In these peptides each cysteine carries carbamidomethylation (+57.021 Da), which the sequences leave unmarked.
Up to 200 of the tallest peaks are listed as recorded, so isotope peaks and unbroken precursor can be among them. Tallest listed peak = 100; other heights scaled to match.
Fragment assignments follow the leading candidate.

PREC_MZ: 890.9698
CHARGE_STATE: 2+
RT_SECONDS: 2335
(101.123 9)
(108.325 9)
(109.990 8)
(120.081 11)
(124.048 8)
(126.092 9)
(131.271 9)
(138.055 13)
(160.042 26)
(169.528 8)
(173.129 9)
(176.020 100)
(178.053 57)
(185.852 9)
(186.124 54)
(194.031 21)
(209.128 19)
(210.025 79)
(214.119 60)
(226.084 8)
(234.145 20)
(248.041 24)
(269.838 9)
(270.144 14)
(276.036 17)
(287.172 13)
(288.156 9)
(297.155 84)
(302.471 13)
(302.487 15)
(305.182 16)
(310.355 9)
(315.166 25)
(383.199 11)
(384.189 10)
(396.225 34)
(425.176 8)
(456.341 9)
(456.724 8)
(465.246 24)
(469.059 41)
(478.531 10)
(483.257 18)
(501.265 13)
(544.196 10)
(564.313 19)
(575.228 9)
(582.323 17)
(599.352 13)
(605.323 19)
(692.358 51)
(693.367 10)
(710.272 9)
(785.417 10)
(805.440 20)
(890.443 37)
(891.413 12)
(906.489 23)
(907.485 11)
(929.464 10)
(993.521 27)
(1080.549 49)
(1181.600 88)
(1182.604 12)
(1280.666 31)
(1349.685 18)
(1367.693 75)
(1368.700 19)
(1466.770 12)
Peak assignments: y2 234.145, y3 305.182, y6 605.323, y7 692.358, y8 805.440, y9 906.489, y10 993.521, y11 1080.549, y12 1181.600, y13 1280.666, y14 1367.693, y15 1466.770, b2 214.119, b3 315.166, b5 501.265, y3-17 288.156, y14-18 1349.685, b3-18 297.155, b4-18 396.225, b5-18 483.257, b6-18 582.323, a2 186.124, a3 287.172, y7+i 693.367, y9+i 907.485, y12+i 1182.604, y14+i 1368.700
Candidate: NVTVSVTSSTISSNVASK (secure)
Modified residues: none; Calculated mass: 1779.9214 Da; Backbone bonds with an ion: 13 of 17; Species: Homo sapiens; Measured neutral mass: 1779.925 Da

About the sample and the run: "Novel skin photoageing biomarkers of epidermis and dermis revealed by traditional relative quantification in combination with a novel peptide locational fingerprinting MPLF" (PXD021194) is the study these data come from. The sample under study is from Homo sapiens. The sample: material: skin epidermis. Protein digestion was performed with trypsin. How were the spectra acquired? On Q Exactive, using HCD.